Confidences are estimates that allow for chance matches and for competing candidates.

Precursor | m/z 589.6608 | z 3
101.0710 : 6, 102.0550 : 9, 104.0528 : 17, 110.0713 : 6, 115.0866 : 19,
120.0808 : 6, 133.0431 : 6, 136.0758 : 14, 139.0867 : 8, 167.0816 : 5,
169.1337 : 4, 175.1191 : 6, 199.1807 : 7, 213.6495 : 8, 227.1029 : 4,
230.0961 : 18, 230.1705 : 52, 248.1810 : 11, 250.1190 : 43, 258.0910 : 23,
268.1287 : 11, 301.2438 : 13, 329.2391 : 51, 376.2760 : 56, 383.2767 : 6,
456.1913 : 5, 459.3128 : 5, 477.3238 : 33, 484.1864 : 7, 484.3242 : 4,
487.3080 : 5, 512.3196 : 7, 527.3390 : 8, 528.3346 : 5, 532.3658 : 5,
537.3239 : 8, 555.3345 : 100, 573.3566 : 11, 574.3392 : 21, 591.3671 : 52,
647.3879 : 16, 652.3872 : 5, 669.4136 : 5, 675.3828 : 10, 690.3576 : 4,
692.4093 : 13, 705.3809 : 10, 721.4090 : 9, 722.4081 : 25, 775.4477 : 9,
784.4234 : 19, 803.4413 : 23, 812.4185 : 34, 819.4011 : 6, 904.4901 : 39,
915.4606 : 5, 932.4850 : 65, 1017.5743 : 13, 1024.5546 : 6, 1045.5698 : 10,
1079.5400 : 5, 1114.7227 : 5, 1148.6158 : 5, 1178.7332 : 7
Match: LLREYQELMNTK(tmt)
ID confidence: 0.99
Modifications: a TMT 6/10/11-plex tag on K12
Molecular formula: C75[13C]4H132N19[15N]O23S
Theoretical neutral mass: 1765.9599 Da
Mass error: +0.4 ppm
Intensity explained: 51%
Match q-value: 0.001
Stretches of unproven order: L1-R3
Identified fragments: 376.28: y1 +K(tmt) | 477.32: y2 +T | 591.37: y3 +N | 722.41: y4 +M | 383.28: b3 +LLR | 512.32: b4 +E | 675.38: b5 +Y | 803.44: b6 +Q | 932.49: b7 +E | 1045.57: b8 +L | 459.31: y2-H2O | 573.36: y3-H2O | 574.34: y3-NH3 | 705.38: y4-NH3 | 915.46: b7-NH3 | 199.18: a2 | 484.32: a4 | 647.39: a5 | 775.45: a6 | 904.49: a7 | 1017.57: a8 | 101.07: imm Q | 102.06: imm E | 104.05: imm M | 136.08: imm Y | 230.17: cleaved tag

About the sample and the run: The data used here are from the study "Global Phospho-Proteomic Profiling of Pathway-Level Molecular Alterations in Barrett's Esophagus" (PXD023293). Sample: Homo sapiens. Experimental condition: material: esophageal biopsy; multiplexed: Barrett's esophagus, paired adjacent normal and non-Barrett's control biopsies. Protein cleavage by trypsin. The experiment used Q Exactive HF-X as its mass spectrometer. Note that fragments of known charge are reported as if singly charged.